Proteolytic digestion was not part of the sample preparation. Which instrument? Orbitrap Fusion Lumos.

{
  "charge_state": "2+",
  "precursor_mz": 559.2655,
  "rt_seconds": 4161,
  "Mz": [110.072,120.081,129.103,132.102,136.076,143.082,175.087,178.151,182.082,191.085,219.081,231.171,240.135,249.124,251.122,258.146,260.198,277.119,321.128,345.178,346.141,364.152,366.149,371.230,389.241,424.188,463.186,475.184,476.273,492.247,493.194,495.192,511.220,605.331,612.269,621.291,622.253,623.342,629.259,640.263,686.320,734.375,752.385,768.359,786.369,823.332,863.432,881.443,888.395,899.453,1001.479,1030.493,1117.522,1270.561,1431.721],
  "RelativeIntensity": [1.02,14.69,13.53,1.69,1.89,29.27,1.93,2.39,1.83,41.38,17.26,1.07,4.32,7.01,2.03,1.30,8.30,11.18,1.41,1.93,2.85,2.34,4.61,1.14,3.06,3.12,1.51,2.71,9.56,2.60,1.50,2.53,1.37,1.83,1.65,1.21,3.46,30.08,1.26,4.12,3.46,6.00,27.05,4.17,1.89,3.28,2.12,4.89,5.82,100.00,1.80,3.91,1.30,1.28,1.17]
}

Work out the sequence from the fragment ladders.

The precursor ion (m/z 559.2655, charge 2+) has a neutral mass of 1116.516 Da.

y series, reading in from the C-terminus, initial value water plus a proton (19.018):
y1 132.102: +113.084 = L/I
y2 260.198: +128.096 = K
y3 389.241: +129.043 = E
y4 476.273: +87.032 = S
y5 623.342: +147.069 = F
y6 752.385: +129.043 = E
y7 899.453: +147.068 = F
y8 1030.493: +131.040 = M
Going from the last y ion to the whole peptide (MH+): 87.03 = S

Reading the b ions from the N-terminus, with a proton (1.007) as the start:
b2 219.081: +218.074 = a gap, perhaps A + M(+15.99), or M + S
b3 366.149: +147.068 = F
b4 495.192: +129.043 = E

The peptide in the match is SMFEFSEKL, at 1116.516 Da by calculation. Caveat: nothing in these steps tells L from I.

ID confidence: 99%
Peak assignments: 132.10 [y1], 260.20 [y2], 389.24 [y3], 476.27 [y4], 623.34 [y5], 752.39 [y6], 899.45 [y7], 1030.49 [y8], 219.08 [b2], 366.15 [b3], 495.19 [b4], 371.23 [y3-H2O], 605.33 [y5-H2O], 734.38 [y6-H2O], 881.44 [y7-H2O], 191.09 [a2], 1117.52 [precursor], 240.14 [int EK-H2O], 249.12 [int FE-CO], 258.15 [int EK], 277.12 [int FE], 345.18 [int SEK], 346.14 [int EFS-H2O], 364.15 [int EFS], 424.19 [int FEF], 492.25 [int FSEK], 493.19 [int EFSE], 511.22 [int FEFS], 120.08 [imm(F)]